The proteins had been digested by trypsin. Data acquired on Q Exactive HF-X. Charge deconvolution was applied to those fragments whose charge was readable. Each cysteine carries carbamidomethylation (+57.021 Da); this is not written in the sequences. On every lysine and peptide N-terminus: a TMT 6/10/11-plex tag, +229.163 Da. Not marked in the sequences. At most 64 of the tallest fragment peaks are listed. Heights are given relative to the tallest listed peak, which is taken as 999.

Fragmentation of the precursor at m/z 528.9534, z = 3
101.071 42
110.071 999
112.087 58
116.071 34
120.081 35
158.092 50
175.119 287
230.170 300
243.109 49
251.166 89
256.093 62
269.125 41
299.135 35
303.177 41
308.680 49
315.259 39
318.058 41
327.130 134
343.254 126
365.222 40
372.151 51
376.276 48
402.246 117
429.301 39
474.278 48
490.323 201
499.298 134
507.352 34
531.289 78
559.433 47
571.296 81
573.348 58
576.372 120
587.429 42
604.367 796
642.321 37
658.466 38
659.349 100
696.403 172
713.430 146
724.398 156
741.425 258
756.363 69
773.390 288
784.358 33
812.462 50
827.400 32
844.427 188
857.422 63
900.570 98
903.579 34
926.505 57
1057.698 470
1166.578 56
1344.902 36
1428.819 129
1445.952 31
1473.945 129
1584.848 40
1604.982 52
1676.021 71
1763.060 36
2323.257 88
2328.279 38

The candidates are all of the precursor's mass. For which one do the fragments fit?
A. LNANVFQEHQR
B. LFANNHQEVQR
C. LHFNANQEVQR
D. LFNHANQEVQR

Best fit: D

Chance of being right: 0.99
Ion assignments:
m/z 101.071: Q immonium
m/z 110.071: H immonium
m/z 112.087: R-NH3 immonium
m/z 120.081: F immonium
m/z 158.092: y1-NH3
m/z 175.119: y1
m/z 230.170: tag ion
m/z 243.109: int. NQ
m/z 303.177: y2
m/z 315.259: a1
m/z 343.254: b1
m/z 372.151: int. NQE
m/z 402.246: y3
m/z 490.323: b2
m/z 531.289: y4
m/z 576.372: a3
m/z 604.367: b3
m/z 642.321: y5-NH3
m/z 659.349: y5
m/z 713.430: a4
m/z 724.398: b4-NH3
m/z 741.425: b4
m/z 756.363: y6-NH3
m/z 773.390: y6
m/z 812.462: b5
m/z 827.400: y7-NH3
m/z 844.427: y7
m/z 926.505: b6
m/z 1166.578: b8-NH3
m/z 1584.848: parent